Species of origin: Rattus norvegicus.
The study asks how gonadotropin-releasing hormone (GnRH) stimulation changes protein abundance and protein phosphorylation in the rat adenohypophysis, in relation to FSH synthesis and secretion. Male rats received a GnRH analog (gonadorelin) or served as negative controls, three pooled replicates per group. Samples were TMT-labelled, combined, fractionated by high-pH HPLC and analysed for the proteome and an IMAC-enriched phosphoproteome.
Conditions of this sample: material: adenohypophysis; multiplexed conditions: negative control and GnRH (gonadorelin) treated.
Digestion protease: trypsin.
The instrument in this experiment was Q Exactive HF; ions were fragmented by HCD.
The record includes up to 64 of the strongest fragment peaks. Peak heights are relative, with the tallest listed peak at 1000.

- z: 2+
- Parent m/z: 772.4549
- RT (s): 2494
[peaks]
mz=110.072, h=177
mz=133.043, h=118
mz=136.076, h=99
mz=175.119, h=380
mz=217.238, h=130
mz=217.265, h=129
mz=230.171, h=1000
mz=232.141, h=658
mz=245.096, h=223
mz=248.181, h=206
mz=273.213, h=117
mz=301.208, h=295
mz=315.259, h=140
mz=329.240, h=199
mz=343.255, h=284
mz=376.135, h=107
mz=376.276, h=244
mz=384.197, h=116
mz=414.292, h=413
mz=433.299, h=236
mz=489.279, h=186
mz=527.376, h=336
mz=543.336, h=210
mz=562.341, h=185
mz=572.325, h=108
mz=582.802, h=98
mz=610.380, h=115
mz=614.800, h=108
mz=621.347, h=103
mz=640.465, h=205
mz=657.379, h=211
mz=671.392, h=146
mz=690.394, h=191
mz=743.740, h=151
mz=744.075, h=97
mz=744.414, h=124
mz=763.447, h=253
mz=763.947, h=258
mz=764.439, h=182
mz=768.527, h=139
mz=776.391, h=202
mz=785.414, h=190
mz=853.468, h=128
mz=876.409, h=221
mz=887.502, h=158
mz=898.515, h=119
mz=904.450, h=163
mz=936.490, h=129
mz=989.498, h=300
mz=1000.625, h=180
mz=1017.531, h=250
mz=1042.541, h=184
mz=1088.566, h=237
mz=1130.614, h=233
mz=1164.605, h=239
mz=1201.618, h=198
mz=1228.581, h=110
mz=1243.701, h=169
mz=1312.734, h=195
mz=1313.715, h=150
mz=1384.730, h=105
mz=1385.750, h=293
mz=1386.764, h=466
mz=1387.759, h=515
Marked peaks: 175.119 = y1 +R, 489.279 = y4 +SLN, 776.391 = y7 +GTE, 904.450 = y8 +Q, 1017.531 = y9 +L, 1130.614 = y10 +L, 1243.701 = y11 +L, 301.208 = b1 +[TMT6plex]-A, 414.292 = b2 +L, 527.376 = b3 +L, 640.465 = b4 +L, 768.527 = b5 +Q, 273.213 = a1, 763.447 = parent-H2O(2+), 763.947 = parent-NH3(2+), 230.171 = intact tag
Proposed peptide: [TMT6plex]-ALLLQGTESLNR, probability 99%
Formula: C64[13C]4H119N18[15N]O21 | Calculated mass: 1542.8932 Da | Error: +1.3 ppm | Share of listed intensity explained: 33% | Bond coverage: 7 of 11 | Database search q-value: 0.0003 | Order not fixed by the main ion series: G6-E8, S9-N11
Further peaks fit a co-eluting peptide: [TMT6plex]-VDGQSC[Carbamidomethyl]LVPM[Oxidation]MYQEGK[TMT6plex]/3 at m/z 772.72, with 376.276 = y1, 433.299 = y2, 562.341 = y3, 853.468 = y5, 876.409 = b6, 989.498 = b7, 1088.566 = b8